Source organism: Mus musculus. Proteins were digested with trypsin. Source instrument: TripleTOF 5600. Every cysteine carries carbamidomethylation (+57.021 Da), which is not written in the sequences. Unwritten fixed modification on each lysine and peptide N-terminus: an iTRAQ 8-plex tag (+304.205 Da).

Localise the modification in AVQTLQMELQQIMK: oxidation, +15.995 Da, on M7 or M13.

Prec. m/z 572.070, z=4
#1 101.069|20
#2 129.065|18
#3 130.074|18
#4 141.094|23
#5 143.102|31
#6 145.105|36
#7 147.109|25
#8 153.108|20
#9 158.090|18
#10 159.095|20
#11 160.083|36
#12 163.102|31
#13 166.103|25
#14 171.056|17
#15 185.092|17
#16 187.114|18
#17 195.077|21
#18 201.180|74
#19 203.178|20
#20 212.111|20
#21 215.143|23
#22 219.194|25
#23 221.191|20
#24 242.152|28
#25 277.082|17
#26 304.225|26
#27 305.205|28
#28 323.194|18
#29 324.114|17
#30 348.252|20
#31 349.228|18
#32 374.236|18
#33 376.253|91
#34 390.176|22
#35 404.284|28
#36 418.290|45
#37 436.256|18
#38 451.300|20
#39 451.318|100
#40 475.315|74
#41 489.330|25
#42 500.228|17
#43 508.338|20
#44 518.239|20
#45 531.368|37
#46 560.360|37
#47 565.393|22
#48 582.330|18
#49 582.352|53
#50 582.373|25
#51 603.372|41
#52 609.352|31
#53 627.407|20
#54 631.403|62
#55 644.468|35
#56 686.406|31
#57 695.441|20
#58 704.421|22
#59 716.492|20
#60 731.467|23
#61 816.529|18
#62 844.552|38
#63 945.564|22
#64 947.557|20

Fits M7, not M13: y2 at 582.352 and y3 at 695.441. AVQTLQM[+15.9949]ELQQIMK, modified at M7.

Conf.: 99%
Ion assignments: y1 451.318; y2 582.352; y3 695.441; b1 376.253; b2 475.315; b3 603.372; b4 704.421; b6 945.564; b4-H2O 686.406; a1 348.252; imm Q 101.069